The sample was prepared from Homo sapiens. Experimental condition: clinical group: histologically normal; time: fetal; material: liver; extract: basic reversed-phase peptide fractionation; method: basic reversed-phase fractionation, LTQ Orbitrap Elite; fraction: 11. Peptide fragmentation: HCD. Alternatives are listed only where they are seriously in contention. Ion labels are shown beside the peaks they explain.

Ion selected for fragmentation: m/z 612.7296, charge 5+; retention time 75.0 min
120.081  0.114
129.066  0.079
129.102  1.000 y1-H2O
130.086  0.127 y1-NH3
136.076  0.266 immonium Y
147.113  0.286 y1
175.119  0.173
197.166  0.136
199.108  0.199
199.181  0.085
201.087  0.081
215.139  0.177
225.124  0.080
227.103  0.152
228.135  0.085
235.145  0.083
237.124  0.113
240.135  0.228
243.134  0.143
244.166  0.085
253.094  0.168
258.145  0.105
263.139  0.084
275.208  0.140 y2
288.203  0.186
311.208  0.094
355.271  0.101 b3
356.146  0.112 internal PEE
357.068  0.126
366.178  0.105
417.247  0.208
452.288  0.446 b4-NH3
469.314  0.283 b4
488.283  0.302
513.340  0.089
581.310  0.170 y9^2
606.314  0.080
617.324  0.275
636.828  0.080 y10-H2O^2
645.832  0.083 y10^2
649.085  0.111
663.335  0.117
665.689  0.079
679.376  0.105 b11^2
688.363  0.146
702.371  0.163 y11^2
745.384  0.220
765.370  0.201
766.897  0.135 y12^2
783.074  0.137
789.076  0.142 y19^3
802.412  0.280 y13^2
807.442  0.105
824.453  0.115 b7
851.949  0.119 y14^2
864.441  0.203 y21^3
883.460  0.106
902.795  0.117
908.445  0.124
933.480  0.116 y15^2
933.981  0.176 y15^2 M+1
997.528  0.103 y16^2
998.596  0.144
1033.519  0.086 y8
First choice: KILNPEEIEKYVAEIEKEKEENEKK, 99%
Modified residues: none
Theoretical neutral mass: 3058.6074 Da
Mass error: +1.4 ppm
Share of listed intensity explained: 47%
From protein: Proteasome subunit alpha type-7 (PSMA7, O14818)
Organism: Homo sapiens
Precursor neutral mass: 3058.612 Da
Order taken from the database: K1-L3, P5-E6, I8-E9, E18-E23